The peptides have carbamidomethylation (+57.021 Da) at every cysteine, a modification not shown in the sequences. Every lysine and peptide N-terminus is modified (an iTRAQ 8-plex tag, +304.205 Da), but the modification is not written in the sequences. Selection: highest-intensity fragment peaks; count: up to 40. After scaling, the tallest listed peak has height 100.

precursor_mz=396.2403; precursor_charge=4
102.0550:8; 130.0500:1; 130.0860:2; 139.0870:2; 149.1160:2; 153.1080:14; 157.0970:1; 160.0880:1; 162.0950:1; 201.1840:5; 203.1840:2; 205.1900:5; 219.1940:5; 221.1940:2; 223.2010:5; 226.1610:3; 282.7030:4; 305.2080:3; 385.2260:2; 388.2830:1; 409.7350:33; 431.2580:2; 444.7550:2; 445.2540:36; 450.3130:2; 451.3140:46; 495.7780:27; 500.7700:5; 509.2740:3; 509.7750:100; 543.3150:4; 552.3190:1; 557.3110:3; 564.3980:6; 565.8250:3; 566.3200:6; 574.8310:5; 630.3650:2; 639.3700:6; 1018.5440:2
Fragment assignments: y1 +K 451.3140, y1++ 226.1610, y2 +L 564.3980, y2++ 282.7030, b4++ 409.7350, b5++ +A 445.2540, b6 +E 1018.5440, b6++ 509.7750, b7++ +L 566.3200, b6-H2O++ 500.7700, b7-H2O++ 557.3110, imm(E) 102.0550
Interpretation: ERLDAELK (confidence 95%)
Monoisotopic mass: 1580.9347 Da; Error: -1.7 ppm; Cleavages seen: 4 of 7; Organism: Phaeodactylum tricornutum; Measured neutral mass: 1580.932 Da

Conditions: Species sampled: Phaeodactylum tricornutum. Sample details: material: cells. The protease used was trypsin. What were the spectra measured on? LTQ Orbitrap Velos.